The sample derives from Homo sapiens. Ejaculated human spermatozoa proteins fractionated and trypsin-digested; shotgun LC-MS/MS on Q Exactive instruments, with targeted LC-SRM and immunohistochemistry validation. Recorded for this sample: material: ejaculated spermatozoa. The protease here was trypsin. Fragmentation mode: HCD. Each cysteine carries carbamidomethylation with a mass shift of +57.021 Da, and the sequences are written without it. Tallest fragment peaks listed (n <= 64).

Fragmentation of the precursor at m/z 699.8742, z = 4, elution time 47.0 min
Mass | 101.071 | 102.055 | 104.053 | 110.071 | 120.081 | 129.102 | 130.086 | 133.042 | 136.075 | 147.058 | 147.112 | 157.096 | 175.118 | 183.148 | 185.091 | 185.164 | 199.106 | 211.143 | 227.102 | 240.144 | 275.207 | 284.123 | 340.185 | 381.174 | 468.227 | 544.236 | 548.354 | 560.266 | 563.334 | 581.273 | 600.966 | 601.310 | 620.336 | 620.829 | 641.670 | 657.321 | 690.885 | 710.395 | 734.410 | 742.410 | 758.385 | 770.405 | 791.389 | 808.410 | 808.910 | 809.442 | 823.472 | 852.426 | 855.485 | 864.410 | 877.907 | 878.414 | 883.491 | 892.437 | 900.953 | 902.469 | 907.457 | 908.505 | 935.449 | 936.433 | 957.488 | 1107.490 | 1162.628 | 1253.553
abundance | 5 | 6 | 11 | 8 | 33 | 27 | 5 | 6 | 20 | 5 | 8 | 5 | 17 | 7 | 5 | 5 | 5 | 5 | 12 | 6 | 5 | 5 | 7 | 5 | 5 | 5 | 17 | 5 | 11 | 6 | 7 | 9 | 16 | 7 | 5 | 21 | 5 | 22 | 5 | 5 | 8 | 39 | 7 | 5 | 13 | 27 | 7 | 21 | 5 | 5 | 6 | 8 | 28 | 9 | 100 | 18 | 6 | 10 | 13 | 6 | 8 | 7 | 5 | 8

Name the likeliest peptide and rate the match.
LPPGEYIIIPSTFEPHRDADFLLR (almost certain)

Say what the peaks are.
900.953: y15 2+; 770.405: b7; 120.081: imm F; 883.491: b8; 657.321: b6; 852.426: y14 2+; 136.075: imm Y; 175.118: y1; 548.354: y4; 620.336: y10 2+; 808.910: y13 2+; 227.102: int(EP); 892.437: y15-NH3 2+; 110.071: imm H; 957.488: y16 2+; 758.385: y12 2+; 183.148: a2; 600.966: y15 3+; 102.055: imm E; 185.091: int(PS); 199.106: int(EP-CO); 734.410: y6; 157.096: int(PS-CO); 284.123: int(PGE); 560.266: int(PGEYI); 742.410: a7; 381.174: int(PPGE); 211.143: b2; 544.236: int(PPGEY)

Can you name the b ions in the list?
b2, b6, b7 and b8.

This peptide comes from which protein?
Calpain-11 (CAPN11, Q9UMQ6), residues 514 to 537.